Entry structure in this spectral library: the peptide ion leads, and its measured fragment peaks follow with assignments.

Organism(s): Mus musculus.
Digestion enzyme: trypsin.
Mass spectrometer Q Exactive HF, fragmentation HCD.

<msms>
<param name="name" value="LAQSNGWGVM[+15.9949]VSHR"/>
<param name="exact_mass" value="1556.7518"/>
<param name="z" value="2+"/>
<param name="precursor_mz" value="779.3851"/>
<mz>129.1023 175.1189 185.1280 246.1553 254.1603 299.1704 312.1784 313.1867 399.2078 498.2770 581.3136 593.8458 645.3155 678.8151 713.8408 737.4005 738.8777 742.3305 747.3829 759.3422 760.3426 770.8738 797.2894 798.2964 801.4044 833.4117 912.4047 923.4786 934.4595 980.5065 987.4893 988.4797 1044.4980 1071.5193 1094.5343 1158.5439 1181.5691 1245.5867 1246.5737 1258.6058</mz>
<intensity>243 653 254 138 167 273 236 295 484 209 202 149 423 212 236 415 148 153 163 258 258 228 164 205 999 199 284 248 279 401 263 145 402 308 276 259 374 459 279 137</intensity>
<ion>"" "y1" "b2" "" "" "" "y2" "b3" "y3" "y4" "y5-CH4SO" "" "y5" "y12-NH3++" "y13-H2O++" "y7-CH4SO" "" "" "precursor-CH4SO++" "" "" "precursor-NH3++" "" "" "y7" "" "" "y8-CH4SO" "" "y9-CH4SO" "y8" "" "y9" "" "" "y10" "" "y11" "b12" ""</ion>
</msms>
Probability: 0.99